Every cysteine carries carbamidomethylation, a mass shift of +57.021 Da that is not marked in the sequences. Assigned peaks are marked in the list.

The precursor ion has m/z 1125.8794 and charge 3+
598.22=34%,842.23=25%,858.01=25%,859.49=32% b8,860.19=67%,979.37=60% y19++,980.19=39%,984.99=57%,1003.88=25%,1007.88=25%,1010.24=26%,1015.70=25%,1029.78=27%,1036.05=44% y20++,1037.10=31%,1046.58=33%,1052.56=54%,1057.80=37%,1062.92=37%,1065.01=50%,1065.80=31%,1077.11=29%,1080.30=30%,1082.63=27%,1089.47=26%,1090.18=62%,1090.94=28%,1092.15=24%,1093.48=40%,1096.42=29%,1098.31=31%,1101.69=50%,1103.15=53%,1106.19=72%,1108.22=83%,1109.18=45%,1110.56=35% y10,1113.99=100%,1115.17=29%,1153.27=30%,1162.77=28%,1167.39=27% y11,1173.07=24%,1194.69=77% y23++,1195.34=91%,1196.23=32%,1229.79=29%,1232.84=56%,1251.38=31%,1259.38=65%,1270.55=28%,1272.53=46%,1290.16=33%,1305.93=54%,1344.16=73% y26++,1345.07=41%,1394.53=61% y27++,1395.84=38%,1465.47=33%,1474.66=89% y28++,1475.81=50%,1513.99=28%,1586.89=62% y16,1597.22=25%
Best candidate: LADQCTGLQGFLIFHSFGGGTGSGFASLLMER via the M+1 peak
Estimated confidence: 0.50
Alternative assignments: LADQCTGLQ[Deamidated]GFLIFHSFGGGTGSGFASLLMER, 0.35
Precursor neutral mass: 3374.616 Da (M+1 peak)

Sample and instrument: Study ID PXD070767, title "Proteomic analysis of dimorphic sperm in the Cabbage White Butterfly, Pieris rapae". Sample organism: Pieris rapae rapae. Sample details: health: wild-caught adult male. Proteins were subjected to digestion with trypsin. The fragmentation method was CID, and the measurements were made on Orbitrap Fusion Lumos. MS2 resolution: low (0.5 m/z tolerance).